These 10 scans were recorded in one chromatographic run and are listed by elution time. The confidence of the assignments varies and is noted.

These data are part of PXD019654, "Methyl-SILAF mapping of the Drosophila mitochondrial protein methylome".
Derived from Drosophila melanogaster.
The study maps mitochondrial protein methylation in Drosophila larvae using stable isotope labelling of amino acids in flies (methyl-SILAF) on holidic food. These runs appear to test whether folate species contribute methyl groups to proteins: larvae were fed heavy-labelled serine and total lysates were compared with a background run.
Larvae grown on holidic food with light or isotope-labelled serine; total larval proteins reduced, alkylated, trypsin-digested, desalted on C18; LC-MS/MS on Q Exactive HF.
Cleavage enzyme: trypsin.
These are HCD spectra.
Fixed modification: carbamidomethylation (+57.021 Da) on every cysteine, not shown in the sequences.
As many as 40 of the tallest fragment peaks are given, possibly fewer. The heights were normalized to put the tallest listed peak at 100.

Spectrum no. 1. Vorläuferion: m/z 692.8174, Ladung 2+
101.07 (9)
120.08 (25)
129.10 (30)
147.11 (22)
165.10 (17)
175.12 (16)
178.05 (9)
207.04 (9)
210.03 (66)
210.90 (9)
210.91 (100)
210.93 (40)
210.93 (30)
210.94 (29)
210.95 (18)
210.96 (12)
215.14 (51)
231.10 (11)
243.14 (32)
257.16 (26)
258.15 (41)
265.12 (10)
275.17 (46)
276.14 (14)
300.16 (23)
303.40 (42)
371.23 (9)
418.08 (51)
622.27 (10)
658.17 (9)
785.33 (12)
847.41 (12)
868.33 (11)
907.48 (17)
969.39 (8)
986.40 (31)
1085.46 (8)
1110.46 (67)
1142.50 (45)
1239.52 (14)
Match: LEGVETTNEDQK with a sodium ion in place of a proton (+21.982 Da) (unlocalised)
Conf.: 0.40
Runners-up: none in contention
Marked peaks:
101.07 (9) [imm(Q)]
120.08 (25) [none]
129.10 (30) [y1-H2O]
147.11 (22) [y1]
165.10 (17) [none]
175.12 (16) [none]
178.05 (9) [none]
207.04 (9) [none]
210.03 (66) [none]
210.90 (9) [none]
210.91 (100) [none]
210.93 (40) [none]
210.93 (30) [none]
210.94 (29) [none]
210.95 (18) [none]
210.96 (12) [none]
215.14 (51) [a2]
231.10 (11) [none]
243.14 (32) [b2]
257.16 (26) [y2-H2O]
258.15 (41) [y2-NH3]
265.12 (10) [none]
275.17 (46) [y2]
276.14 (14) [none]
300.16 (23) [b3]
303.40 (42) [none]
371.23 (9) [none]
418.08 (51) [none]
622.27 (10) [none]
658.17 (9) [none]
785.33 (12) [none]
847.41 (12) [none]
868.33 (11) [none]
907.48 (17) [none]
969.39 (8) [y8-NH3]
986.40 (31) [y8]
1085.46 (8) [none]
1110.46 (67) [b10]
1142.50 (45) [y10]
1239.52 (14) [none]

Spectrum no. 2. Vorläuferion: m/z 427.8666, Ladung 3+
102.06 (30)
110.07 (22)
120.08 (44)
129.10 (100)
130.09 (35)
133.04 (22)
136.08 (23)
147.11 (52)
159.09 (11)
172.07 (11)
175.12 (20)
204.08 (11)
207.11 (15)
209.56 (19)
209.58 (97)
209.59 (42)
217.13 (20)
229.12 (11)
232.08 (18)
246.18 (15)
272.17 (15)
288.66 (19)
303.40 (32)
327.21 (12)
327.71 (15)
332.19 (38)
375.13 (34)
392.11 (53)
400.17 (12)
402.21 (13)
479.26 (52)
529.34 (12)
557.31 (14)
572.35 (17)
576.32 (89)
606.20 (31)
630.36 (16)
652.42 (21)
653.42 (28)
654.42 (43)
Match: CACVDVPFGGAK at M+1
Conf.: 0.99
Runners-up: none in contention
Formula: C54H85N15O17S2
Bond coverage: 7 of 11
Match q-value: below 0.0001
Order not shown by the fragments: C1-A2, V4-D5, G9-A11
Marked peaks:
102.06 (30) [none]
110.07 (22) [none]
120.08 (44) [imm(F)]
129.10 (100) [y1-H2O]
130.09 (35) [y1-NH3]
133.04 (22) [a1]
136.08 (23) [none]
147.11 (52) [y1]
159.09 (11) [none]
172.07 (11) [none]
175.12 (20) [none]
204.08 (11) [a2]
207.11 (15) [none]
209.56 (19) [none]
209.58 (97) [none]
209.59 (42) [none]
217.13 (20) [none]
229.12 (11) [none]
232.08 (18) [b2]
246.18 (15) [none]
272.17 (15) [none]
288.66 (19) [y6²⁺]
303.40 (32) [none]
327.21 (12) [none]
327.71 (15) [none]
332.19 (38) [y4]
375.13 (34) [internal-CVD]
392.11 (53) [b3]
400.17 (12) [none]
402.21 (13) [none]
479.26 (52) [y5]
529.34 (12) [none]
557.31 (14) [none]
572.35 (17) [none]
576.32 (89) [y6]
606.20 (31) [b5]
630.36 (16) [none]
652.42 (21) [none]
653.42 (28) [none]
654.42 (43) [none]

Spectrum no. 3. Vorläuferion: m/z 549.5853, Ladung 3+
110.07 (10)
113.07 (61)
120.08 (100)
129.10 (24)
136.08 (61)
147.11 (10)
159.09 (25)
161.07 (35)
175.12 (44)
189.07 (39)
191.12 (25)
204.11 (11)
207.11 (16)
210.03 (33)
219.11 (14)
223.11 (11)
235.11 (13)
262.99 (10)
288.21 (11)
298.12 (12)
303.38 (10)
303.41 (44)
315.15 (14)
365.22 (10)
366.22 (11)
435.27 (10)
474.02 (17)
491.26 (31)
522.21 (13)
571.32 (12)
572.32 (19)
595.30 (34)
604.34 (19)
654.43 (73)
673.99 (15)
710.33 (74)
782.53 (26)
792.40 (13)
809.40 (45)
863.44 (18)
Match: FASEIAGVDDLGTTGR and a calcium ion in place of two protons (+37.947 Da), position not fixed by the fragments
Conf.: 0.40
Runners-up: none in contention
Marked peaks:
110.07 (10) [none]
113.07 (61) [none]
120.08 (100) [imm(F)]
129.10 (24) [none]
136.08 (61) [none]
147.11 (10) [none]
159.09 (25) [none]
161.07 (35) [none]
175.12 (44) [y1]
189.07 (39) [none]
191.12 (25) [a2]
204.11 (11) [none]
207.11 (16) [none]
210.03 (33) [none]
219.11 (14) [b2]
223.11 (11) [none]
235.11 (13) [none]
262.99 (10) [none]
288.21 (11) [none]
298.12 (12) [none]
303.38 (10) [none]
303.41 (44) [none]
315.15 (14) [none]
365.22 (10) [none]
366.22 (11) [none]
435.27 (10) [none]
474.02 (17) [none]
491.26 (31) [y5]
522.21 (13) [none]
571.32 (12) [none]
572.32 (19) [none]
595.30 (34) [none]
604.34 (19) [y6]
654.43 (73) [none]
673.99 (15) [none]
710.33 (74) [none]
782.53 (26) [none]
792.40 (13) [none]
809.40 (45) [none]
863.44 (18) [none]

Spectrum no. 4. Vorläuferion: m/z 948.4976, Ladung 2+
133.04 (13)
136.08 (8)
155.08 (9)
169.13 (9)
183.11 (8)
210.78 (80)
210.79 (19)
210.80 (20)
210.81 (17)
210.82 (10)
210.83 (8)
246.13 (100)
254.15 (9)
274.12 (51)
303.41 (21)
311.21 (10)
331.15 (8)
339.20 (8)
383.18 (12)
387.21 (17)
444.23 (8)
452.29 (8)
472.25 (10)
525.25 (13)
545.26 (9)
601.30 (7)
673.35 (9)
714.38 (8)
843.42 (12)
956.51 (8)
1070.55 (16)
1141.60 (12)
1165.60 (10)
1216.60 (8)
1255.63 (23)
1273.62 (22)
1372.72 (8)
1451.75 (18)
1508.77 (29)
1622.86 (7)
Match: CILGPVNANLELETSHK at M+1
Conf.: 0.99
Runners-up: none in contention
Formula: C81H135N23O27S
Bond coverage: 11 of 16
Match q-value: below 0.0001
Order not shown by the fragments: C1-I2, P5-V6, T14-K17
Marked peaks:
133.04 (13) [a1]
136.08 (8) [none]
155.08 (9) [internal-GP]
169.13 (9) [none]
183.11 (8) [none]
210.78 (80) [none]
210.79 (19) [none]
210.80 (20) [none]
210.81 (17) [none]
210.82 (10) [none]
210.83 (8) [none]
246.13 (100) [a2]
254.15 (9) [internal-GPV]
274.12 (51) [b2]
303.41 (21) [none]
311.21 (10) [none]
331.15 (8) [none]
339.20 (8) [none]
383.18 (12) [none]
387.21 (17) [b3]
444.23 (8) [b4]
452.29 (8) [none]
472.25 (10) [y4]
525.25 (13) [none]
545.26 (9) [none]
601.30 (7) [y5]
673.35 (9) [none]
714.38 (8) [y6]
843.42 (12) [y7]
956.51 (8) [y8]
1070.55 (16) [y9]
1141.60 (12) [y10]
1165.60 (10) [none]
1216.60 (8) [none]
1255.63 (23) [y11]
1273.62 (22) [none]
1372.72 (8) [none]
1451.75 (18) [y13]
1508.77 (29) [y14]
1622.86 (7) [none]

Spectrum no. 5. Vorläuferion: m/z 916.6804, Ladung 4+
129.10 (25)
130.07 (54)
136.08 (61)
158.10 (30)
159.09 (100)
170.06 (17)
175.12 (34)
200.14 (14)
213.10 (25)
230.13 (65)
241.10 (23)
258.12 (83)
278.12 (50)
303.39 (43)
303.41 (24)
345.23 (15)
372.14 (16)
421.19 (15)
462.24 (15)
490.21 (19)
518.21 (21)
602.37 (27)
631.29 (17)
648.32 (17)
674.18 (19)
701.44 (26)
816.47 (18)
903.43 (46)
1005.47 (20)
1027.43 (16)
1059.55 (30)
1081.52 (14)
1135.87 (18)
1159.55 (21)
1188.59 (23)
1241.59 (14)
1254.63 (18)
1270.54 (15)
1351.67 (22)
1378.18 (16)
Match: WAYNLSGFNQYGLHRDDCLYENEDVKEAVR at M+2
Conf.: 0.85
Runners-up: none in contention
Formula: C161H233N45O52S
Bond coverage: 12 of 29
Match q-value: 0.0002
Order not shown by the fragments: W1-A2, N4-L5, S6-Y11, G12-L19, N22-E23, K26-E27, A28-V29
Marked peaks:
129.10 (25) [none]
130.07 (54) [none]
136.08 (61) [imm(Y)]
158.10 (30) [none]
159.09 (100) [imm(W)]
170.06 (17) [none]
175.12 (34) [y1]
200.14 (14) [none]
213.10 (25) [none]
230.13 (65) [a2]
241.10 (23) [none]
258.12 (83) [b2]
278.12 (50) [internal-YN]
303.39 (43) [none]
303.41 (24) [none]
345.23 (15) [y3]
372.14 (16) [none]
421.19 (15) [b3]
462.24 (15) [internal-AYNL]
490.21 (19) [none]
518.21 (21) [b4-NH3]
602.37 (27) [y5]
631.29 (17) [b5-NH3]
648.32 (17) [b5]
674.18 (19) [none]
701.44 (26) [y6]
816.47 (18) [y7]
903.43 (46) [none]
1005.47 (20) [y25³⁺]
1027.43 (16) [none]
1059.55 (30) [y9]
1081.52 (14) [none]
1135.87 (18) [none]
1159.55 (21) [y19²⁺]
1188.59 (23) [y10]
1241.59 (14) [none]
1254.63 (18) [none]
1270.54 (15) [none]
1351.67 (22) [y11]
1378.18 (16) [none]

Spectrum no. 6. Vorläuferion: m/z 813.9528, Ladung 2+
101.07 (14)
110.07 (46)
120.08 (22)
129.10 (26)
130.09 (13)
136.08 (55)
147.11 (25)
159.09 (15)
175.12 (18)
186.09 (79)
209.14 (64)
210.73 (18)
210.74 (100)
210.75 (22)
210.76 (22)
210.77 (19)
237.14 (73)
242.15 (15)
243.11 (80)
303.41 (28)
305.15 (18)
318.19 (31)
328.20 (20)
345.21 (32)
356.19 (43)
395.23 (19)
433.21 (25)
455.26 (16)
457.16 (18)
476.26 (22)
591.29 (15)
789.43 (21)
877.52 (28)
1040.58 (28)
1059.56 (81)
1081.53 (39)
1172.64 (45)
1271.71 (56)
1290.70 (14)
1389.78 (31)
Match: NAGIVLGGQLIDMPTK
Conf.: 0.99
Runners-up: none in contention
Formula: C71H123N19O22S
Precursor mass error: +6.1 ppm
Bond coverage: 9 of 15
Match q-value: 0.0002
Order not shown by the fragments: N1-A2, G7-I11, P14-T15
Marked peaks:
101.07 (14) [imm(Q)]
110.07 (46) [none]
120.08 (22) [none]
129.10 (26) [y1-H2O]
130.09 (13) [y1-NH3]
136.08 (55) [none]
147.11 (25) [y1]
159.09 (15) [none]
175.12 (18) [none]
186.09 (79) [b2]
209.14 (64) [none]
210.73 (18) [none]
210.74 (100) [none]
210.75 (22) [none]
210.76 (22) [none]
210.77 (19) [none]
237.14 (73) [none]
242.15 (15) [internal-AGI]
243.11 (80) [b3]
303.41 (28) [none]
305.15 (18) [none]
318.19 (31) [none]
328.20 (20) [a4]
345.21 (32) [y3]
356.19 (43) [b4]
395.23 (19) [none]
433.21 (25) [none]
455.26 (16) [b5]
457.16 (18) [none]
476.26 (22) [y4]
591.29 (15) [y5]
789.43 (21) [none]
877.52 (28) [none]
1040.58 (28) [none]
1059.56 (81) [y10]
1081.53 (39) [none]
1172.64 (45) [y11]
1271.71 (56) [y12]
1290.70 (14) [none]
1389.78 (31) [none]

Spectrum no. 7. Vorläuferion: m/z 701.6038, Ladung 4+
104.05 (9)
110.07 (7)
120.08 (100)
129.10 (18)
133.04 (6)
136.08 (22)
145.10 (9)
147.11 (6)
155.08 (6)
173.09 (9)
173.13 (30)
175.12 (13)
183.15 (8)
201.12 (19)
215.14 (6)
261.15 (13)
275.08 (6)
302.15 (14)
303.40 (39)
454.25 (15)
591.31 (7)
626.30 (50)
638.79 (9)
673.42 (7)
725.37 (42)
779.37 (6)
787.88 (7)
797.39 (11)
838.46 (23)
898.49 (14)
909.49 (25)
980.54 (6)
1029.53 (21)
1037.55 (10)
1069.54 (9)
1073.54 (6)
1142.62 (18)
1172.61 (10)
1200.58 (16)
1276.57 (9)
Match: ATFPLGFLHASSYVCNGAALVGDAAHR at M+1
Conf.: 0.60
Runners-up: ATFPLGFLHASSYVCN(deam)GAALVGDAAHR 0.30
Deamidation and a 13C precursor both add about 1 Da.
Marked peaks for the leading candidate:
104.05 (9) [none]
110.07 (7) [imm(H)]
120.08 (100) [imm(F)]
129.10 (18) [none]
133.04 (6) [imm(C(cam))]
136.08 (22) [imm(Y)]
145.10 (9) [a2]
147.11 (6) [none]
155.08 (6) [b2-H2O]
173.09 (9) [b2]
173.13 (30) [none]
175.12 (13) [y1]
183.15 (8) [none]
201.12 (19) [none]
215.14 (6) [none]
261.15 (13) [none]
275.08 (6) [internal-CN]
302.15 (14) [b3-H2O]
303.40 (39) [none]
454.25 (15) [y4]
591.31 (7) [none]
626.30 (50) [y6]
638.79 (9) [none]
673.42 (7) [none]
725.37 (42) [y7]
779.37 (6) [none]
787.88 (7) [none]
797.39 (11) [none]
838.46 (23) [y8]
898.49 (14) [none]
909.49 (25) [y9]
980.54 (6) [y10]
1029.53 (21) [none]
1037.55 (10) [y11]
1069.54 (9) [none]
1073.54 (6) [none]
1142.62 (18) [none]
1172.61 (10) [none]
1200.58 (16) [none]
1276.57 (9) [none]

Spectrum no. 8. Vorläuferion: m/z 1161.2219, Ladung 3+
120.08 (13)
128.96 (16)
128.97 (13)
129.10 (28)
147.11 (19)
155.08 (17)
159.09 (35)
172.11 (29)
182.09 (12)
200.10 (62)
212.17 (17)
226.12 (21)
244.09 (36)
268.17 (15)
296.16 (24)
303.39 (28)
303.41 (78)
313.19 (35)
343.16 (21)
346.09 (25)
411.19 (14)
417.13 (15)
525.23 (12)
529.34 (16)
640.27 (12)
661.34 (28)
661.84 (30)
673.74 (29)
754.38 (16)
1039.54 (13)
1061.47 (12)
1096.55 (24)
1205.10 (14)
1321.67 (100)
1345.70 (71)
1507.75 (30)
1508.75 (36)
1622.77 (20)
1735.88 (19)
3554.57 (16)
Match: QAIDDDANQTAQMTAAVLDWPQGTFCNKIEK at M+2
Conf.: 0.85
Runners-up: none in contention
Formula: C148H231N41O52S2
Bond coverage: 8 of 30
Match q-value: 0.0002
Order not shown by the fragments: Q1-A2, D4-L18, P21-Q22, T24-E30
Marked peaks:
120.08 (13) [imm(F)]
128.96 (16) [none]
128.97 (13) [none]
129.10 (28) [y1-H2O]
147.11 (19) [y1]
155.08 (17) [none]
159.09 (35) [imm(W)]
172.11 (29) [a2]
182.09 (12) [b2-H2O]
200.10 (62) [b2]
212.17 (17) [none]
226.12 (21) [internal-PQ]
244.09 (36) [none]
268.17 (15) [none]
296.16 (24) [b3-NH3]
303.39 (28) [none]
303.41 (78) [none]
313.19 (35) [b3]
343.16 (21) [none]
346.09 (25) [internal-DDD]
411.19 (14) [b4-NH3]
417.13 (15) [internal-DDDA]
525.23 (12) [b5-H2O]
529.34 (16) [none]
640.27 (12) [b6-H2O]
661.34 (28) [y11²⁺]
661.84 (30) [y11²⁺ isotope]
673.74 (29) [none]
754.38 (16) [y12²⁺]
1039.54 (13) [y8]
1061.47 (12) [none]
1096.55 (24) [y9]
1205.10 (14) [none]
1321.67 (100) [y11]
1345.70 (71) [none]
1507.75 (30) [y12]
1508.75 (36) [y12 isotope]
1622.77 (20) [y13]
1735.88 (19) [none]
3554.57 (16) [none]

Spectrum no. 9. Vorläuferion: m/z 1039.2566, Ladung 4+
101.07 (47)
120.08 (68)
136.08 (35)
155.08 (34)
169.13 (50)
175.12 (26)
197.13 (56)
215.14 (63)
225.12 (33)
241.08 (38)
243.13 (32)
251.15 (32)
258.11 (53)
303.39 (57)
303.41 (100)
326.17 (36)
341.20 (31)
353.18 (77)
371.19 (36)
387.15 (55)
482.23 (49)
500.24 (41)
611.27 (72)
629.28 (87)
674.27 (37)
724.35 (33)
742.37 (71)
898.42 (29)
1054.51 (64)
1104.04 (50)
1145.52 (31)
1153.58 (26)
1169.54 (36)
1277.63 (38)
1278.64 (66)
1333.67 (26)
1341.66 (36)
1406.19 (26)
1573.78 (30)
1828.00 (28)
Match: EIQEEIMTNGPVEGAFTVYEDLILYKDGVYQHEHGK at M+2
Conf.: 0.60
Runners-up: EIQEEIMTN(deam)GPVEGAFTVYEDLILYKDGVYQHEHGK at M+1 0.30
Deamidation and a 13C precursor both add about 1 Da.
Marked peaks for the leading candidate:
101.07 (47) [imm(Q)]
120.08 (68) [imm(F)]
136.08 (35) [imm(Y)]
155.08 (34) [internal-GP]
169.13 (50) [internal-PV-CO]
175.12 (26) [none]
197.13 (56) [internal-PV]
215.14 (63) [a2]
225.12 (33) [b2-H2O]
241.08 (38) [none]
243.13 (32) [b2]
251.15 (32) [none]
258.11 (53) [internal-QE]
303.39 (57) [none]
303.41 (100) [none]
326.17 (36) [internal-PVE]
341.20 (31) [y3]
353.18 (77) [b3-H2O]
371.19 (36) [b3]
387.15 (55) [internal-QEE]
482.23 (49) [b4-H2O]
500.24 (41) [b4]
611.27 (72) [b5-H2O]
629.28 (87) [b5]
674.27 (37) [none]
724.35 (33) [b6-H2O]
742.37 (71) [b6]
898.42 (29) [y7]
1054.51 (64) [y9]
1104.04 (50) [y18²⁺]
1145.52 (31) [b10]
1153.58 (26) [y19²⁺]
1169.54 (36) [y10]
1277.63 (38) [y21²⁺]
1278.64 (66) [none]
1333.67 (26) [none]
1341.66 (36) [y23²⁺]
1406.19 (26) [y24²⁺]
1573.78 (30) [y13]
1828.00 (28) [none]

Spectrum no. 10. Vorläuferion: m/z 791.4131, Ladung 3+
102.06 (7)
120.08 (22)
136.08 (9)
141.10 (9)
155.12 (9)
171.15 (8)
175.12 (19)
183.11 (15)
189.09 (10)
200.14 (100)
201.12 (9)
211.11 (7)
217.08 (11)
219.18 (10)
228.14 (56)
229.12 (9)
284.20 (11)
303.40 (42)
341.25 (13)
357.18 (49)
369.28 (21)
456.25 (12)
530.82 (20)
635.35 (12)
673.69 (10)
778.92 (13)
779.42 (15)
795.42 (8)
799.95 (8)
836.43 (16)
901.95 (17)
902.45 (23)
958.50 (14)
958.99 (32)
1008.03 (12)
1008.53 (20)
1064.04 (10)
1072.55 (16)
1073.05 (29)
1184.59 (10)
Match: NIEVLMDSFFDLGVRPSLYR at M+1
Conf.: 0.90
Runners-up: none in contention
Formula: C108H167N27O31S
Bond coverage: 9 of 19
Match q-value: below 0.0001
Order not shown by the fragments: N1-I2, S8-D11, L12-R15, P16-Y19
Marked peaks:
102.06 (7) [imm(E)]
120.08 (22) [imm(F)]
136.08 (9) [imm(Y)]
141.10 (9) [none]
155.12 (9) [none]
171.15 (8) [none]
175.12 (19) [y1]
183.11 (15) [internal-SL-H2O]
189.09 (10) [none]
200.14 (100) [a2]
201.12 (9) [internal-SL]
211.11 (7) [b2-NH3]
217.08 (11) [none]
219.18 (10) [none]
228.14 (56) [b2]
229.12 (9) [internal-EV]
284.20 (11) [none]
303.40 (42) [none]
341.25 (13) [none]
357.18 (49) [b3]
369.28 (21) [none]
456.25 (12) [b4]
530.82 (20) [y9²⁺]
635.35 (12) [y5]
673.69 (10) [none]
778.92 (13) [y13²⁺]
779.42 (15) [y13²⁺ isotope]
795.42 (8) [none]
799.95 (8) [none]
836.43 (16) [y14²⁺]
901.95 (17) [y15²⁺]
902.45 (23) [y15²⁺ isotope]
958.50 (14) [y16²⁺]
958.99 (32) [y16²⁺ isotope]
1008.03 (12) [y17²⁺]
1008.53 (20) [y17²⁺ isotope]
1064.04 (10) [y18-NH3²⁺]
1072.55 (16) [y18²⁺]
1073.05 (29) [y18²⁺ isotope]
1184.59 (10) [none]